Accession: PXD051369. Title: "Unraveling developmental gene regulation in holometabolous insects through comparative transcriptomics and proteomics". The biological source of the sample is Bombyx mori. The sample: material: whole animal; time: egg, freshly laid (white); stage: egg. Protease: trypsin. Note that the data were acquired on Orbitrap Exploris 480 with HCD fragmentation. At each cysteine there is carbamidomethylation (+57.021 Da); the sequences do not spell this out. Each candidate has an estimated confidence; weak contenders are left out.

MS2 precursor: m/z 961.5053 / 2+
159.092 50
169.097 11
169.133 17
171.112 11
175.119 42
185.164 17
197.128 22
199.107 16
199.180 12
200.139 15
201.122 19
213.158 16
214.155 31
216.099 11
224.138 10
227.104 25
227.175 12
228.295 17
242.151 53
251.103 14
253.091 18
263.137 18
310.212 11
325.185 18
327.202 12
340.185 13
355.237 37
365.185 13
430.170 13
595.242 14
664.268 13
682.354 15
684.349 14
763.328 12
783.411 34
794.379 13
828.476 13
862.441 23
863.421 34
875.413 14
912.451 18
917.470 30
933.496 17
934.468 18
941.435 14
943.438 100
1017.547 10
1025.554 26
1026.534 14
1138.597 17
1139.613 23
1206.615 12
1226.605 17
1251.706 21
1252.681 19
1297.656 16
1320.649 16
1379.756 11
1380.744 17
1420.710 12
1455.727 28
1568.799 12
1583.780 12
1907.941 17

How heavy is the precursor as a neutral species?
1920.996 Da, i.e. (m/z − 1.00728) × 2.

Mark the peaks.
159.092 = Imm-W; 175.119 = y1; 430.170 = b3; 684.349 = y5; 783.411 = y6; 912.451 = y7; 1025.554 = y8; 1139.613 = b9; 1251.706 = y10; 1379.756 = y11

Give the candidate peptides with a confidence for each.
WENLQLILEVYQFAR
Posterior probability: 0.90

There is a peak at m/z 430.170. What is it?
The ion b3 accounts for m/z 430.170: the first 3 residues (WEN), charge 1+.